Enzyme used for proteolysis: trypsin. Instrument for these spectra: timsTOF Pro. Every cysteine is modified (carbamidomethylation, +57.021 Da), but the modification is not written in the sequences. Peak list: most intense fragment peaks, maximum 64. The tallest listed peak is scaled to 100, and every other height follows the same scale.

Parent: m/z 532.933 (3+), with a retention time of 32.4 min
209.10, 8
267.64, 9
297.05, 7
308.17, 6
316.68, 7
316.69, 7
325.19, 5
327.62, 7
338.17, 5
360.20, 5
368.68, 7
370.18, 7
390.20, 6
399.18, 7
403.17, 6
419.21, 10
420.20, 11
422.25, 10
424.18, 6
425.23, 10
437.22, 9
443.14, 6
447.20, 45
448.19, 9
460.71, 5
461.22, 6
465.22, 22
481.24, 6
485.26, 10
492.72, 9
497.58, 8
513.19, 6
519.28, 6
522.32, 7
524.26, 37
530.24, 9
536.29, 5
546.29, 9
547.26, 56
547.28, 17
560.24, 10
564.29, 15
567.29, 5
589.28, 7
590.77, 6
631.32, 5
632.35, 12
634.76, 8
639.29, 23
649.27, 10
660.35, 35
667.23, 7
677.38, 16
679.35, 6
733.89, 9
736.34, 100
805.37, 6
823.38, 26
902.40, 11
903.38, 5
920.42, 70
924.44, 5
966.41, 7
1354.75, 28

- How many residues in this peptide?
  13 residues.

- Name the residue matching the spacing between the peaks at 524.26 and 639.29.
  It works out to 115.03, which fits aspartate (D) (residue mass 115.03).

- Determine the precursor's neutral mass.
  1595.777 Da, from (m/z − 1.00728) × 3.

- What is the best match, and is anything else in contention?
  1) QQAHVIPSPDYWR (0.99)

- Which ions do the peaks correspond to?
  736.34 = y5; 920.42 = y7; 547.26 = b5-NH3; 447.20 = b4-H2O; 524.26 = y3; 660.35 = b6-NH3; 823.38 = y6; 639.29 = y4; 465.22 = b4; 677.38 = b6; 564.29 = b5; 902.40 = y7-H2O; 560.24 = internal-PSPDY; 448.19 = b4-NH3; 437.22 = a4; 209.10 = internal-AH; 368.68 = y5++; 805.37 = y6-H2O; 536.29 = a5; 460.71 = y7++

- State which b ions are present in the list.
  b4, b5 and b6.

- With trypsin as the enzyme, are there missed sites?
  Zero missed sites.